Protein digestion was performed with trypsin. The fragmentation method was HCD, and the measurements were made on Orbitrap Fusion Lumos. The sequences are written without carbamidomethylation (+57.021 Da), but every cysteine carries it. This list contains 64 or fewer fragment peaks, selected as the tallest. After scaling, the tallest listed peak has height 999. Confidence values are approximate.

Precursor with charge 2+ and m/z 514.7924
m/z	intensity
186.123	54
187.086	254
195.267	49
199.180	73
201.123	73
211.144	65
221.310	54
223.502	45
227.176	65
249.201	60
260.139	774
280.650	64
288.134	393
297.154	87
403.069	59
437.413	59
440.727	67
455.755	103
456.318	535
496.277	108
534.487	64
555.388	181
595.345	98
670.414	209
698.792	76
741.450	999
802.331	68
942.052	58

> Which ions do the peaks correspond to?
456.318: y4; 555.388: y5; 670.414: y6; 741.450: y7; 288.134: b2; 455.755: y8-17^2; 260.139: a2; 211.144: internal PL

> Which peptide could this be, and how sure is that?
TWADVPLVK
Confidence in the match: 0.99

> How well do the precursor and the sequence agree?
The theoretical value, m/z 514.7924, yields a relative error of 0.0 ppm.

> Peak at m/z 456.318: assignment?
Peak at m/z 456.318, assigned y4: the last 4 residues (PLVK), charge 1+.

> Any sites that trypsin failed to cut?
No site was missed.